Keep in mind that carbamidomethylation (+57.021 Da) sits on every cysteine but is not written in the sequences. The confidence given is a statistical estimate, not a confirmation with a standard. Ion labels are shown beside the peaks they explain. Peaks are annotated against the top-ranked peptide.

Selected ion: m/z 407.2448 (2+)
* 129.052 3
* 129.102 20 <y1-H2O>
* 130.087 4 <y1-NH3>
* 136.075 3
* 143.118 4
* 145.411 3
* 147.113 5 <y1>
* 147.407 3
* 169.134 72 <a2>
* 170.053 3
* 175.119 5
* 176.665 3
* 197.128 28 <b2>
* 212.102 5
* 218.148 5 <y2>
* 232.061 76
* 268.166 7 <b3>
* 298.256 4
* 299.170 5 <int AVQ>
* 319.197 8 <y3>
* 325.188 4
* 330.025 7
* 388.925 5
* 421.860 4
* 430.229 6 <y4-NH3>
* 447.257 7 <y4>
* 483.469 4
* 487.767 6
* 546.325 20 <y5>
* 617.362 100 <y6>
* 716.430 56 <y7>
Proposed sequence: PVAVQTAK
Conf.: firm
Lower-ranked matches: none in contention
Modifications: none | Chemical formula: C36H64N10O11 | Monoisotopic mass: 812.4756 Da | Error: -0.7 ppm | Explained intensity: 71% | From protein: Serine/threonine-protein kinase VRK2 (VRK2, Q86Y07) | Organism: Homo sapiens | Precursor neutral mass: 812.475 Da | Order taken from the database: none

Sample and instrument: Source species: Homo sapiens. MS/MS fragmentation: HCD.